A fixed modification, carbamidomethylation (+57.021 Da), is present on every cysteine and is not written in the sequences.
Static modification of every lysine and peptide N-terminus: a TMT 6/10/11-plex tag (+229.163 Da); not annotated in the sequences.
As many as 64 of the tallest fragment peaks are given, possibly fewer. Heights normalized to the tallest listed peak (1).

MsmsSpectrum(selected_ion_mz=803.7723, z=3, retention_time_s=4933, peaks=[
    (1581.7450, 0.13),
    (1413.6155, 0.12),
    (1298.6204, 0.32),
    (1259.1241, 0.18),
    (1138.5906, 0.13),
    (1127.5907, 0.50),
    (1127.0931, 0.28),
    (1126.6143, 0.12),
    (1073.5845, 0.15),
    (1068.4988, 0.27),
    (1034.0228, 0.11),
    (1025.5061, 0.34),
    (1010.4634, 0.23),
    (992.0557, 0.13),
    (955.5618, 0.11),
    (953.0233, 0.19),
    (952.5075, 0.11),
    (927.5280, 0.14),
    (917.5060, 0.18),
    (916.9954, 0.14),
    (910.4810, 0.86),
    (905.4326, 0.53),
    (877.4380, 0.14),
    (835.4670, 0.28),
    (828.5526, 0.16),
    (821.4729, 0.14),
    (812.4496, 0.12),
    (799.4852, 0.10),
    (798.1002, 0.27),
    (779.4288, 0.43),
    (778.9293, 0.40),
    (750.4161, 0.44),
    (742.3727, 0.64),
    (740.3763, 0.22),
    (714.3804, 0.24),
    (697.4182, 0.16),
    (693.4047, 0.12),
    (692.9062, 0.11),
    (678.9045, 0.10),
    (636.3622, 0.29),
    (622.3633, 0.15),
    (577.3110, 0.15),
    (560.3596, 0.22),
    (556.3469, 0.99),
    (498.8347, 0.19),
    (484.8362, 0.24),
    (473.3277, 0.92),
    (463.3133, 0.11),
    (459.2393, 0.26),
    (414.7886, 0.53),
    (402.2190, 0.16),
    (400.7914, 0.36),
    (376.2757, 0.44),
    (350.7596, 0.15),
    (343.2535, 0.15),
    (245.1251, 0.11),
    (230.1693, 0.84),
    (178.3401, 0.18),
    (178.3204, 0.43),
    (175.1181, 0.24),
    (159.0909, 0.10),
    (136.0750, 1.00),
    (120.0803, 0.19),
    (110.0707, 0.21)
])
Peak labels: {"y1": 175.1181, "y5": 577.3110, "y6": 740.3763, "y8": 910.4810, "y9": 1025.5061, "y10": 1138.5906, "y11": 1298.6204, "y14": 1581.7450, "y16^2": 1034.0228, "b1": 343.2535, "b2^2": 350.7596, "b3^2": 414.7886, "b4^2": 463.3133, "b5^2": 498.8347, "b6^2": 556.3469, "b7^2": 636.3622, "b8^2": 692.9062, "b9^2": 750.4161, "b10^2": 778.9293, "b11^2": 835.4670, "b12^2": 916.9954, "b13^2": 952.5075, "y2-NH3": 245.1251, "precursor-NH3^3": 798.1002, "immonium Y": 136.0750, "intact tag": 230.1693, "b8^2 13C": 693.4047, "b10^2 13C": 779.4288}
Best match: LKQPADCLDGLYALMSR
Match confidence: confident, 99%
Next best: nothing close
Calculated mass: 2408.2962 Da
Mass error: -0.5 ppm
Matched intensity: 51%
Protein match: Tyrosine-protein kinase receptor UFO (AXL, P30530)
Protein's organism: Homo sapiens
Order not shown by the fragments: L14-S16
Likely co-fragmented peptide: GDGPWYYYETIDKELIDHSPK [z=4] - y1 376.2757, b2 402.2190, b3 459.2393, y2 473.3277, y3 560.3596, y4 697.4182, b5 742.3727, y5 812.4496, b6 905.4326, b7 1068.4988

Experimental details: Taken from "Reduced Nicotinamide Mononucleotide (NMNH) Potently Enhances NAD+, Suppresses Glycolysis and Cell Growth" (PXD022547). Sample: Homo sapiens. Recorded for this sample: material: cultured cells. The digest was prepared with trypsin. The spectra come from Orbitrap Fusion Lumos, and fragmentation was by HCD.